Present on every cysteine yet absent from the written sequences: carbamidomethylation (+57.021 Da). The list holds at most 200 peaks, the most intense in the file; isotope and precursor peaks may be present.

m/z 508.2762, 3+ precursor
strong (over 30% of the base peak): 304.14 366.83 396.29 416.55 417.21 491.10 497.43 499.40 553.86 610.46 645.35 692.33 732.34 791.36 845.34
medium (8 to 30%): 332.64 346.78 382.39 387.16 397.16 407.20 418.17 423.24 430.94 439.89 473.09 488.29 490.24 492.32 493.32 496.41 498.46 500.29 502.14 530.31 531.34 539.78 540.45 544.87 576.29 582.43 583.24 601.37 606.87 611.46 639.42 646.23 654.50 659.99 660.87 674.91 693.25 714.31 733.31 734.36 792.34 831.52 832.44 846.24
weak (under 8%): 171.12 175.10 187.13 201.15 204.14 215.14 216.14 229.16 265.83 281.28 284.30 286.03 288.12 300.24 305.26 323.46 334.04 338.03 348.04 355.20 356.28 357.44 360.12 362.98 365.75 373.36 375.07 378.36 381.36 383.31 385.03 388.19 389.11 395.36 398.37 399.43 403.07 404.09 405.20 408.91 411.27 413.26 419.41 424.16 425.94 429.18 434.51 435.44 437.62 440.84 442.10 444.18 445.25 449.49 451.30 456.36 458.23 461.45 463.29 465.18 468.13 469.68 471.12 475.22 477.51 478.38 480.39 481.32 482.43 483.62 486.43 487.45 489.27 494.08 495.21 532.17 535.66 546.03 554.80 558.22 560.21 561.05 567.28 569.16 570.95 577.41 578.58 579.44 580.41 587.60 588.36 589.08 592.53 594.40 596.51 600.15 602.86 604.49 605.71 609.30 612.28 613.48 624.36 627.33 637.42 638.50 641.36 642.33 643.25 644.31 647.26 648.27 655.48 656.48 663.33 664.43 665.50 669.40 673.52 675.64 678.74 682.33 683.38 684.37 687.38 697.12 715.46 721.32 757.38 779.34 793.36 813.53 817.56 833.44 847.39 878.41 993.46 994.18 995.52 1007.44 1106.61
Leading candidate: SKFESLVSDLIER (near certain)
Modifications: none
Calculated monoisotopic mass: 1521.8039 Da
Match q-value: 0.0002
Order not fixed by the main ion series: S1-K2, F3-S5
Marked peaks: y1 = 175.10, b2 = 216.14, y2 = 304.14, b6++ = 346.78, y6++ = 366.83, b7-H2O++ = 387.16, b7++ = 396.29, y7++ = 416.55, y3 = 417.21, y3 M+1 = 418.17, b8-H2O++ = 430.94, b8++ = 439.89, y8++ = 473.09, b9-H2O++ = 488.29, b9++ = 497.43, y4 = 530.31, b10-H2O++ = 544.87, b10++ = 553.86, b11-H2O++ = 601.37, b11++ = 610.46, y5 = 645.35, y5 M+1 = 646.23, y11++ = 654.50, b12++ = 674.91, b6 = 692.33, b6 M+1 = 693.25, y6-H2O = 714.31, y6-H2O M+1 = 715.46, y6 = 732.34, y6 M+1 = 733.31, b7 = 791.36, b7 M+1 = 792.34, y7 = 831.52, b8 = 878.41, b9 = 993.46, b10 = 1106.61

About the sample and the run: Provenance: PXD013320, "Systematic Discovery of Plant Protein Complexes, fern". The sample originates from Ceratopteris richardii. Recorded for this sample: run type: fraction series; material: frond extract; extract: native extract, size exclusion chromatography. Peptides were produced with trypsin as the protease. Data acquired on Orbitrap Fusion. Fragment masses are of low resolution, good to about 0.5 m/z.